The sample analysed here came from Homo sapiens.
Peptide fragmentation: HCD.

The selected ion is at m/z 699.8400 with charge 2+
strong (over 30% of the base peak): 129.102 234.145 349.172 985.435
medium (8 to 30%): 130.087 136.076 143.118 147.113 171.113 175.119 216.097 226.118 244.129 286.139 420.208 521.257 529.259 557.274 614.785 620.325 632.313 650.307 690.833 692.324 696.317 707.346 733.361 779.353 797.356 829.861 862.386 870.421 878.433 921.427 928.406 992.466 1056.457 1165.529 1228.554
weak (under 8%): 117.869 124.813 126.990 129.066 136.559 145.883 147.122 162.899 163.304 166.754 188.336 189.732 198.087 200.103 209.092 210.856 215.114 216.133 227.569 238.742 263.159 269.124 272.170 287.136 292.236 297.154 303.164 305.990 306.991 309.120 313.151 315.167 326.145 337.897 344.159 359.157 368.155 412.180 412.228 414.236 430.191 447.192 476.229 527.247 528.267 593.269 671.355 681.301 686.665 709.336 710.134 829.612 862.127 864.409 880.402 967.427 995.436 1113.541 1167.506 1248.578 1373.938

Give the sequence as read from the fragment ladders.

A neutral mass of 1397.665 Da follows from the precursor at m/z 699.8400 with charge 2+.

Starting from water plus a proton (19.018), the y series reads from the C-terminus:
y1 147.113: +128.095 = K
y2 234.145: +87.032 = S
y3 349.172: +115.027 = a gap consistent with D
y4 420.208: +71.036 = A
y5 521.257: +101.049 = T
y6 620.325: +99.068 = V
y7 707.346: +87.021 = S
y8 870.421: +163.075 = Y
y9 985.435: +115.014 = D
y10 1113.541: +128.106 = K
y11 1228.554: +115.013 = D
Mass difference, last y ion to MH+: 170.12 = possibly A + V, or G + L/I

b series | from N-terminus | start H+ (1.007):
b2 171.113: +170.106 = possibly A + V, or G + L/I
b3 286.139: +115.026 = D
b4 414.236: +128.097 = K
b5 529.259: +115.023 = D
b6 692.324: +163.065 = Y
b7 779.353: +87.029 = S
b8 878.433: +99.080 = V
b 1165.529: +287.096 = a gap, not read here
The last b ion falls 215.13 short of MH+ minus water, which corresponds to possibly K + S

From these steps alone: [170.106 Da]DKDYSVTA[115.027 Da]SK.

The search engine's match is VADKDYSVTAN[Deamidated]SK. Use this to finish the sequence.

The gap of 170.106 is VA, calculated 170.106.
The gap of 115.027 is N[Deamidated], calculated 115.027.
Peptide mass: 1397.667 Da (calculated).

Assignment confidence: 99%
Annotated peaks: {"147.113": "y1", "234.145": "y2", "349.172": "y3", "420.208": "y4", "521.257": "y5", "620.325": "y6", "707.346": "y7", "870.421": "y8", "985.435": "y9", "1113.541": "y10", "557.274": "y10(2+)", "1228.554": "y11", "614.785": "y11(2+)", "650.307": "y12(2+)", "171.113": "b2", "286.139": "b3", "414.236": "b4", "529.259": "b5", "692.324": "b6", "779.353": "b7", "878.433": "b8", "1165.529": "b11", "129.102": "y1-H2O", "130.087": "y1-NH3", "216.133": "y2-H2O", "967.427": "y9-H2O", "143.118": "a2", "690.833": "p-H2O(2+)", "244.129": "internal-DK", "315.167": "internal-ADK", "359.157": "internal-DKD", "430.191": "internal-ADKD", "136.076": "imm. Y"}